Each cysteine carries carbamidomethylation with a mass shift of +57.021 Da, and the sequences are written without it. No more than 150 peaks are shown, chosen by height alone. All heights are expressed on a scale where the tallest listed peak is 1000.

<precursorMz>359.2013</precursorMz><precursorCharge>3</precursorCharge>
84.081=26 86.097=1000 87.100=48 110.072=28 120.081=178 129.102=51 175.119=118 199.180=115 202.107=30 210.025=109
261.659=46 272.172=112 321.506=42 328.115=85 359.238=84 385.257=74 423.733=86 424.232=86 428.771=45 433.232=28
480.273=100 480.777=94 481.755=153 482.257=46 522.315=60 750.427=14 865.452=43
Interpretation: IPDDLHLPR (firm)
Modified residues: none
Formula: C48H78N14O14
Calculated monoisotopic mass: 1074.5822 Da
Share of listed intensity explained: 65%
Bond coverage: 7 of 8
Identified fragments: immonium L/I at 86.097, y8 2+ at 481.755, y1 at 175.119, y2 at 272.172, internal PDD at 328.115, y3 at 385.257, y4 at 522.315, immonium L/I 13C at 87.100, y4 2+ at 261.659, y8 2+ 13C at 482.257, y7 at 865.452, y8 3+ at 321.506, y7 2+ at 433.232, immonium H at 110.072, y6 at 750.427

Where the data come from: Sample origin: Pseudomonas putida KT2440. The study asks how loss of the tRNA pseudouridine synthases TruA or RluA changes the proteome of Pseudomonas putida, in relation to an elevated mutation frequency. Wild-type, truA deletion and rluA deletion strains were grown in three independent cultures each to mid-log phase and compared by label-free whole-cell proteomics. Recorded for this sample: strain: PaW85 (KT2440 isogenic); material: whole cells; genotype: wild type; medium: M9 glucose + casamino acids; time: mid-log phase. Digestion enzyme: trypsin. The measurements were made on LTQ Orbitrap XL.